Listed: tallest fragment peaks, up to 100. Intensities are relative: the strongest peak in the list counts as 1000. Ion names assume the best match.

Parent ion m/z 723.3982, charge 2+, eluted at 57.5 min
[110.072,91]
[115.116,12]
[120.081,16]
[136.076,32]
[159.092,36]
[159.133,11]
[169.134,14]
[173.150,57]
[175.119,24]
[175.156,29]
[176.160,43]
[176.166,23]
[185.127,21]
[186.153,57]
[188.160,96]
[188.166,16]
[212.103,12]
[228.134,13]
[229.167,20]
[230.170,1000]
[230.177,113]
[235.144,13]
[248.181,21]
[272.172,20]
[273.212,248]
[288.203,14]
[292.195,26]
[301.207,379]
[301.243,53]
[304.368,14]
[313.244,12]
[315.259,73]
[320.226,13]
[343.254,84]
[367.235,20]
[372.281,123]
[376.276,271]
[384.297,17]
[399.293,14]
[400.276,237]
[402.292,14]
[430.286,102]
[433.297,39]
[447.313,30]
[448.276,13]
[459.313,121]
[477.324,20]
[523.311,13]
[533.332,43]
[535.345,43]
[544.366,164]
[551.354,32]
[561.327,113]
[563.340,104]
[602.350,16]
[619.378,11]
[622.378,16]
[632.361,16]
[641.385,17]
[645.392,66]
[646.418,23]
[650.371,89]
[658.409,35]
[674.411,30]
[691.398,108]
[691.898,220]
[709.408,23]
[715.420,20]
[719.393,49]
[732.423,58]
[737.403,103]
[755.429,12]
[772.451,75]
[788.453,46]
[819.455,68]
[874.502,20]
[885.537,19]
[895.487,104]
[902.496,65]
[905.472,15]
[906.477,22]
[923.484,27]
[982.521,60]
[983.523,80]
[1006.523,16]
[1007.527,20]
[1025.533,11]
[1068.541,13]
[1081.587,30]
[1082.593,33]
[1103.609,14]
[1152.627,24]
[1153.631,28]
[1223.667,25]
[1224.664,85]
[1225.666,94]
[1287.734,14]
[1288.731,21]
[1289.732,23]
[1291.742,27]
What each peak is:
* 376.276 = y_1 +K[TMT6plex]
* 523.311 = y_2 +M[Oxidation]
* 301.207 = b_1 +[TMT6plex]-A
* 400.276 = b_2 +V
* 563.340 = b_3 +Y
* 650.371 = b_4 +S
* 737.403 = b_5 +S
* 923.484 = b_6 +W
* 459.313 = y_2-CH4SO
* 645.392 = y_3-CH4SO
* 732.423 = y_4-CH4SO
* 819.455 = y_5-CH4SO
* 982.521 = y_6-CH4SO
* 1081.587 = y_7-CH4SO
* 632.361 = b_4-H2O
* 719.393 = b_5-H2O
* 905.472 = b_6-H2O
* 1006.523 = b_7-CH4SO
* 273.212 = a_1
* 372.281 = a_2
* 535.345 = a_3
* 622.378 = a_4
* 709.408 = a_5
* 895.487 = a_6
* 691.398 = precursor-CH4SO^2
* 136.076 = imm Y
* 159.092 = imm W
* 230.170 = whole tag
* 1007.527 = b_7-CH4SO 13C
* 1082.593 = y_7-CH4SO 13C
Leading candidate: [TMT6plex]-AVYSSWM[Oxidation]K[TMT6plex] - firm, 99%
Monoisotopic mass: 1444.7790 Da
Matched intensity: 56%
Source protein: Peroxisomal trans-2-enoyl-CoA reductase (PECR, Q9BY49)
Protein positions: 141-148
Precursor neutral mass: 1444.782 Da
Stretches of unproven order: none

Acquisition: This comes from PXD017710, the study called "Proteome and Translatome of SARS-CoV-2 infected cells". Sampled organism(s): Homo sapiens. Recorded for this sample: run type: fraction series; material: cells; fraction: 7. The proteins were cleaved with trypsin. Instrument: Q Exactive HF; fragmentation: HCD.